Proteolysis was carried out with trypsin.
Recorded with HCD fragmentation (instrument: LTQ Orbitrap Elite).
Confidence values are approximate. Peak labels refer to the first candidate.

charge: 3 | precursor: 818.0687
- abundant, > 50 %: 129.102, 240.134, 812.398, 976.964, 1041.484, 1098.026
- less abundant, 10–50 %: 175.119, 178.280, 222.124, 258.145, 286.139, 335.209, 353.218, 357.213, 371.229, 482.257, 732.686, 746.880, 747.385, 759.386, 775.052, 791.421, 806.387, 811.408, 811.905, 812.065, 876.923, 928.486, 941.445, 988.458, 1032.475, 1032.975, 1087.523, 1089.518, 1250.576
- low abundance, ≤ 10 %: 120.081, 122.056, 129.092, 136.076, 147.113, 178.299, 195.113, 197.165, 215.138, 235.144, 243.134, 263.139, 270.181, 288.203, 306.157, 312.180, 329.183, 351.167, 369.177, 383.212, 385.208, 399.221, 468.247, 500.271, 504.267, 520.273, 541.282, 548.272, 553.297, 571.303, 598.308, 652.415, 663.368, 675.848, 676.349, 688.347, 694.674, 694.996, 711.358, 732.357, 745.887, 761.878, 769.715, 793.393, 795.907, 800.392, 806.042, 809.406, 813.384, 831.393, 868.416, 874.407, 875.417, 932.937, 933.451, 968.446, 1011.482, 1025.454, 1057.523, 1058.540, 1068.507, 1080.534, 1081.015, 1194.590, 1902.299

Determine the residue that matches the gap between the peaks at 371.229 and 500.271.
A difference of 129.042 is observed; it matches glutamate (E), residue mass 129.043.

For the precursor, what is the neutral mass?
2451.184 Da [(m/z − 1.00728) × 3].

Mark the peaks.
  175.119 y1+ +R
  306.157 y2+ +M
  663.368 y5+ +LML
  791.421 y6+ +Q
  928.486 y7+ +H
  1057.523 y8+ +E
  1194.590 y9+ +H
  675.848 y10++ +R
  711.358 y11++ +A
  746.880 y12++ +A
  811.408 y13++ +E
  876.923 y14++ +M
  941.445 y15++ +E
  976.964 y16++ +A
  1041.484 y17++ +E
  1098.026 y18++ +L
  732.357 y18+++
  775.052 y19+++ +K
  258.145 b2+ +EK
  371.229 b3+ +L
  500.271 b4+ +E
  571.303 b5+ +A
  831.393 b7+ +EM
  868.416 y14-NH3++
  932.937 y15-NH3++
  968.446 y16-NH3++
  1032.475 y17-H2O++
  1032.975 y17-NH3++
  1089.518 y18-NH3++
  240.134 b2-H2O+
  353.218 b3-H2O+
  482.257 b4-H2O+
  553.297 b5-H2O+
  813.384 b7-H2O+
  812.065 prec-H2O+++
  812.398 prec-NH3+++
  215.138 internal LE-CO
  243.134 internal LE
  676.349 y10++ M+1
  732.686 y18+++ M+1
  747.385 y12++ M+1
  811.905 y13++ M+1

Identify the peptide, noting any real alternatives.
EKLEAEMEAARHEHQLMLMR
How sure: 0.99
Probable second peptide in the scan: LGDVYVNDAFGTAHR (2+), giving b3+ 286.139, y3+ 383.212, b4+ 385.208, y5+ 541.282, b5+ 548.272, y6+ 688.347, y7+ 759.386, y9+ 988.458, y10+ 1087.523